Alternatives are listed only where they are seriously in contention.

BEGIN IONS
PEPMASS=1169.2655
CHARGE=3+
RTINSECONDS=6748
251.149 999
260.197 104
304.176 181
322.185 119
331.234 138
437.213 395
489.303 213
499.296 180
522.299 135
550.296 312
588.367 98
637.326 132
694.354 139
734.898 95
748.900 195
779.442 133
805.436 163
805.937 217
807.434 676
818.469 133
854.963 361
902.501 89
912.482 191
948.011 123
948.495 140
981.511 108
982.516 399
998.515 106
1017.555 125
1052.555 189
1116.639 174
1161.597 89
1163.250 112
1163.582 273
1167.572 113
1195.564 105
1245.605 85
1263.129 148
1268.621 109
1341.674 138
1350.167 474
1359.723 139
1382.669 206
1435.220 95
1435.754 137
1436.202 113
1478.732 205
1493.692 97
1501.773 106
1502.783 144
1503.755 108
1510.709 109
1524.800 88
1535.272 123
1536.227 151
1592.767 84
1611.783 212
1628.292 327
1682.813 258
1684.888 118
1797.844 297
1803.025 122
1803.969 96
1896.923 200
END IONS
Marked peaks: y2 260.197 | y3 331.234 | y5 489.303 | y6 588.367 | y8 818.469 | y9 981.511 | y10 1052.555 | y11 1167.572 | y12 1268.621 | y13 1382.669 | y14 1510.709 | y15 1611.783 | y16 1682.813 | y17 1797.844 | y18 1896.923 | y23²⁺ 1195.564 | y26²⁺ 1350.167 | y28²⁺ 1435.220 | y29²⁺ 1478.732 | y30²⁺ 1535.272 | y32²⁺ 1628.292 | y33²⁺ 1684.888 | b2 251.149 | b3 322.185 | b4 437.213 | b5 550.296 | b6 637.326 | b7 694.354 | b8 807.434 | b10 1017.555 | b11 1116.639 | b14 1359.723 | b15²⁺ 748.900 | b16²⁺ 805.436 | b17²⁺ 854.963 | b18²⁺ 912.482 | b19²⁺ 948.011 | b20²⁺ 998.515 | b25²⁺ 1263.129 | y14-NH3 1493.692 | y26-NH3²⁺ 1341.674 | b3-H2O 304.176 | b23-NH3²⁺ 1161.597 | a5 522.299 | a8 779.442 | precursor-H2O³⁺ 1163.250 | precursor-NH3³⁺ 1163.582 | b16²⁺+i 805.937
Sequence: HLADISGLPLVGADHLVDATQNTDAYTEVSAALK
Estimated confidence: 99%
Other candidates: none
Modified residues: none; Molecular formula: C153H245N41O53; Explained intensity: 82%; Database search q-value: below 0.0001; Protein match: Aspartate ammonia-lyase (BATR1942_10070, A0ABM5LYH3); Residues: 252-285; Taxon: Bacillus atrophaeus; Order not fixed by the main ion series: P9-L10, G12-D14, T27-E28, S30-A31, L33-K34

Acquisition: The biological material was derived from Bacillus atrophaeus ATCC 9372. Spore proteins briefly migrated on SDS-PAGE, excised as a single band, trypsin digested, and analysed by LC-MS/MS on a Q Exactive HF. Experimental condition: strain: ATCC 9372; material: spores; extract: SDS-PAGE single band, trypsin digest. Proteolytic enzyme: trypsin. Instrument = Q Exactive HF.